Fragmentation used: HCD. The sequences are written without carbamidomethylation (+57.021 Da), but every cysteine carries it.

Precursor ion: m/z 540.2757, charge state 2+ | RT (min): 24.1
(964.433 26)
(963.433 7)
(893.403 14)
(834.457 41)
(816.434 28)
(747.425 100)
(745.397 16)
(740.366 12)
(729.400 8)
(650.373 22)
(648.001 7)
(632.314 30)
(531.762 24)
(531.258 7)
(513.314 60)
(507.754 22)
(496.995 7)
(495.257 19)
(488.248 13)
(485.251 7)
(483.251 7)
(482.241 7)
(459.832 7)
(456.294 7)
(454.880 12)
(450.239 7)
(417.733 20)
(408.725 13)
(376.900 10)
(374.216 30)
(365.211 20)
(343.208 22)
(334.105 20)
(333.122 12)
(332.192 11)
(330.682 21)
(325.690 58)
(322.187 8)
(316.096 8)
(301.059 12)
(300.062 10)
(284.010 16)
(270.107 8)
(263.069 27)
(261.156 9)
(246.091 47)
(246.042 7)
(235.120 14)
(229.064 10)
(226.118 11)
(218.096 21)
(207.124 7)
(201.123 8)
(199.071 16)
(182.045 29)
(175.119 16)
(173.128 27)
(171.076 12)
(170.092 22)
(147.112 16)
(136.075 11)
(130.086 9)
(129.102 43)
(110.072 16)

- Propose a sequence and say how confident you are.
  NMSPHGLPAR [99%]

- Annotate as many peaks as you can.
    747.425 y7
  513.314 y5
  325.690 y6 2+
  246.091 b2
  834.457 y8
  374.216 y7 2+
  531.762 precursor-NH3 2+
  650.373 y6
  343.208 y3
  218.096 a2
  417.733 y8 2+
  110.072 imm H
  175.119 y1
  235.120 int. PH
  408.725 y8-H2O 2+
  333.122 b3
  229.064 b2-NH3
  316.096 b3-NH3
  456.294 y4
  483.251 y9 2+
  207.124 int. PH-CO
Probably co-isolated: DM[Oxidation]ALHYANK, 2+, precursor 539.75. Ions: y1 147.112, y2 261.156, b2 263.069, y3 332.192, b3 334.105, y4 495.257, y5 632.314, y6 745.397, y7 816.434